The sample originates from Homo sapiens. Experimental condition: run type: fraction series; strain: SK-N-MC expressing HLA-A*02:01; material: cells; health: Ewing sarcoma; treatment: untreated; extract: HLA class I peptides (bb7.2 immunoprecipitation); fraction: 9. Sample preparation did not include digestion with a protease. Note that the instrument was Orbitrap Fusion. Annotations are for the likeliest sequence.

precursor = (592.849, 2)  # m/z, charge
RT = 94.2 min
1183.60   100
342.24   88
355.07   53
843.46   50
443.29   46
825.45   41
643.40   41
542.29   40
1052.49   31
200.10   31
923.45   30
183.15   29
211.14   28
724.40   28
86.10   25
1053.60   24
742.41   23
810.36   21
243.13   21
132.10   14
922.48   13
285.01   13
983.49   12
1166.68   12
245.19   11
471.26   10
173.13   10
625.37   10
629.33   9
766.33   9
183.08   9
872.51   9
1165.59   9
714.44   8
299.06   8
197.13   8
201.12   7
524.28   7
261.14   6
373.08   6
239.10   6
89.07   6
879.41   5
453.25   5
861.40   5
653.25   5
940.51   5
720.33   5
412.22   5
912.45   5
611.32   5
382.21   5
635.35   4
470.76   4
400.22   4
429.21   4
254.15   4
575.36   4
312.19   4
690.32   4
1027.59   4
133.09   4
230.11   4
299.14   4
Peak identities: 132.10 y1 +L, 245.19 y2 +L, 342.24 y3 +P, 443.29 y4 +T, 643.40 y6 +SI, 714.44 y7 +A, 872.51 y9 +SA, 200.10 b2 +AQ, 400.22 b4 +IS, 471.26 b5 +A, 542.29 b6 +A, 629.33 b7 +S, 742.41 b8 +I, 843.46 b9 +T, 940.51 b10 +P, 1053.60 b11 +L, 183.08 b2-NH3, 382.21 b4-H2O, 453.25 b5-H2O, 524.28 b6-H2O, 611.32 b7-H2O, 724.40 b8-H2O, 825.45 b9-H2O, 173.13 IS-CO internal, 183.15 PL-CO internal, 201.12 IS internal, 211.14 PL internal, 230.11 SAA internal, 312.19 ITP internal, 86.10 L/I immonium
Likeliest peptide: AQISAASITPLL
Match probability: 99%
Could also be: none found
Matched intensity: 59%
Bond coverage: 10 of 11
Species: Homo sapiens
Observed mass: 1183.683 Da